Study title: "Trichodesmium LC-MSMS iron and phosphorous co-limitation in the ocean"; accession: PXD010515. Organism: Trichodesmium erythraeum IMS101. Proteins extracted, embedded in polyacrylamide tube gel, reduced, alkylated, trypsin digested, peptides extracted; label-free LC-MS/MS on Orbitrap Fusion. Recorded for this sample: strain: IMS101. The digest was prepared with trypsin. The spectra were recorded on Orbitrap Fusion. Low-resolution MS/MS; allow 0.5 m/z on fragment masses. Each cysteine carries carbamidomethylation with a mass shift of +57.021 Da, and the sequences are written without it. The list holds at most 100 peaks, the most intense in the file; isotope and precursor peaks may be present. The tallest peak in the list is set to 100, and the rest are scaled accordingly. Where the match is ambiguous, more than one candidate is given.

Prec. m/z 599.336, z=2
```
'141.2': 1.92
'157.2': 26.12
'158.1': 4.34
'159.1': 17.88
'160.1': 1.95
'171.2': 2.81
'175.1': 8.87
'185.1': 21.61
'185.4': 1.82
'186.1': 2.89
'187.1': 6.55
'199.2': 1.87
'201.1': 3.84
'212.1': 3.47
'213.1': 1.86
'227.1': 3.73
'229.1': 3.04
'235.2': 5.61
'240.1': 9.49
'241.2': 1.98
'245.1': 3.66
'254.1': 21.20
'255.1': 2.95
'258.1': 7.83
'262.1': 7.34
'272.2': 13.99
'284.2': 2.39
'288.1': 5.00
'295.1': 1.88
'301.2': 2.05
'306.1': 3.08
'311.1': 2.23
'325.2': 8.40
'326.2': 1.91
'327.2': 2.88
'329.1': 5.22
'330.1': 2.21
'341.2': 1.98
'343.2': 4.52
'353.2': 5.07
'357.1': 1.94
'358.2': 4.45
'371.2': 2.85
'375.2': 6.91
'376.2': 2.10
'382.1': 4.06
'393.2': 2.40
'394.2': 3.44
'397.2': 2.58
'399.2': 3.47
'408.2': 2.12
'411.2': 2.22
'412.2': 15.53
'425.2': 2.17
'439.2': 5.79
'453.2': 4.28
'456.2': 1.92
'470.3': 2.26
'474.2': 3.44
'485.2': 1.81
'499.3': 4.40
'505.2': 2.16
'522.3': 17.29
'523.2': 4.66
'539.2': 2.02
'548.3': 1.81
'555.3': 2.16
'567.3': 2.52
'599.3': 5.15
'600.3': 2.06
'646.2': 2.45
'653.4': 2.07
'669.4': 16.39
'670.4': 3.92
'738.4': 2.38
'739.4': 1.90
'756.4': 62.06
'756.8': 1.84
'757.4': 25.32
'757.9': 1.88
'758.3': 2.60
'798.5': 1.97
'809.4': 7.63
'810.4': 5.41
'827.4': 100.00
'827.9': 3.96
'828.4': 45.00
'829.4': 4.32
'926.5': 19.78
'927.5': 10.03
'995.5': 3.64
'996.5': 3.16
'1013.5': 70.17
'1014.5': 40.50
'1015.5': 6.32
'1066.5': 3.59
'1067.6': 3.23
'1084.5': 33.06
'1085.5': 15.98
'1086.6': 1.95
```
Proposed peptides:
* IASVASFFLSR | 99%
Modifications: none
Formula: C56H88N14O15
Calculated mass: 1196.6554 Da
Share of listed intensity explained: 62%
Bond coverage: 10 of 10
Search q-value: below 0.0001
Organism: Trichodesmium erythraeum
Measured neutral mass: 1196.657 Da
Residues whose order the peaks leave open: none
Fragment ions: 157.2: a2, 175.1: y1, 185.1: b2, 245.1: y2-NH3, 254.1: b3-H2O, 262.1: y2, 272.2: b3, 343.2: a4, 353.2: b4-H2O, 358.2: y3-NH3, 371.2: b4, 375.2: y3, 376.2: y3 isotope, 522.3: y4, 523.2: y4 isotope, 669.4: y5, 670.4: y5 isotope, 738.4: y6-H2O, 756.4: y6, 809.4: y7-H2O, 827.4: y7, 926.5: y8, 927.5: y8 isotope, 1013.5: y9, 1014.5: y9 isotope, 1066.5: y10-H2O, 1084.5: y10, 1085.5: y10 isotope